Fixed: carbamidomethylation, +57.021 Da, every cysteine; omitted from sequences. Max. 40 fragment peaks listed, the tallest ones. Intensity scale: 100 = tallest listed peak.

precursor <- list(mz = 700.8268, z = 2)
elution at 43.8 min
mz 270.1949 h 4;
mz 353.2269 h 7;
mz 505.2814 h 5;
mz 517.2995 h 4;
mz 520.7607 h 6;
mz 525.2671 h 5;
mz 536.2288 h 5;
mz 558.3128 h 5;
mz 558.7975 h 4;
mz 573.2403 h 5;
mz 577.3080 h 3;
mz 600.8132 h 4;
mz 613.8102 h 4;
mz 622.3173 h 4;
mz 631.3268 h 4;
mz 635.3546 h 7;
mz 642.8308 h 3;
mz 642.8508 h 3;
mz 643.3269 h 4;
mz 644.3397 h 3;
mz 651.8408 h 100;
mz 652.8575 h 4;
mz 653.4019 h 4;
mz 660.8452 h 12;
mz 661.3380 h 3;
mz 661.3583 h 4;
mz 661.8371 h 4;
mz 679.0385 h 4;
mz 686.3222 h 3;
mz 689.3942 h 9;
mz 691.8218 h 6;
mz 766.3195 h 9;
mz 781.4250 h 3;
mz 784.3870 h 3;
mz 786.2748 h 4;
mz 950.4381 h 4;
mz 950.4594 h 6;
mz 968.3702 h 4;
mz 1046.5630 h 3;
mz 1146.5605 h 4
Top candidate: RLT[+79.9663]AEDLFEAR 0.99
Calculated monoisotopic mass: 1399.6497 Da
Precursor mass error: -7.6 ppm
Matched intensity: 52%
Protein: Plectin (PLEC, Q15149)
Residues: 3783-3793
Annotated peaks:
parent-H3PO4²⁺	651.8408
b6	766.3195
b3-H3PO4	353.2269
y5	635.3546
parent-H2O²⁺	691.8218
y8	950.4594
b2	270.1949
y10-H3PO4	1146.5605
b7-H3PO4	781.4250

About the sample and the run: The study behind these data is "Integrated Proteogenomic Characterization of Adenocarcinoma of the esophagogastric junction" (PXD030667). Material from Homo sapiens was analysed. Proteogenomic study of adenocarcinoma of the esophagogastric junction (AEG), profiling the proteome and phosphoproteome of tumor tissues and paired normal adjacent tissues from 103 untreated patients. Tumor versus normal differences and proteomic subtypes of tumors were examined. enzyme=trypsin. Acquisition was done on autoflex.